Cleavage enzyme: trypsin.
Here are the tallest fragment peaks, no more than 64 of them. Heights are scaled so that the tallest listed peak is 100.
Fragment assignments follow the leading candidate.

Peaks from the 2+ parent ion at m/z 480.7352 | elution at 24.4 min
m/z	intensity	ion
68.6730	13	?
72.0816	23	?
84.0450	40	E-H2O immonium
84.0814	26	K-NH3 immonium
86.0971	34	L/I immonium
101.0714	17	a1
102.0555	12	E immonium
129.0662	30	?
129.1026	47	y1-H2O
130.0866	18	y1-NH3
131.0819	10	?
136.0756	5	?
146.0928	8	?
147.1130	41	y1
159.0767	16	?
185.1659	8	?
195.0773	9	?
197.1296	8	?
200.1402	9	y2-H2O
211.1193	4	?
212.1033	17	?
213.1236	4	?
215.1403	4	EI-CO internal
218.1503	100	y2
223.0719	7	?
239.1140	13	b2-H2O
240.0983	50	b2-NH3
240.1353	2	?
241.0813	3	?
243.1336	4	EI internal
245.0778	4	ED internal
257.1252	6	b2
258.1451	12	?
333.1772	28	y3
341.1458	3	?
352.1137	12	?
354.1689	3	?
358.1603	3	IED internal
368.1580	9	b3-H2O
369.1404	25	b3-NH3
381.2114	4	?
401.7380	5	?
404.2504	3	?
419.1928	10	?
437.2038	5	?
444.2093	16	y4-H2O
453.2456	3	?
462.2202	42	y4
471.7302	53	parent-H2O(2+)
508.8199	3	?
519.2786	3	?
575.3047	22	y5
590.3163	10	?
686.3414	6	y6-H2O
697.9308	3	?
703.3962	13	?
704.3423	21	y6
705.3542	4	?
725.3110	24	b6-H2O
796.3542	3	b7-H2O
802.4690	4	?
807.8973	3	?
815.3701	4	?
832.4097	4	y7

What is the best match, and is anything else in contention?
QQEIEDAK
Certainty: 0.99
Competing matches: none

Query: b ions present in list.
b2.

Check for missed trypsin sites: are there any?
Missed cleavages: none.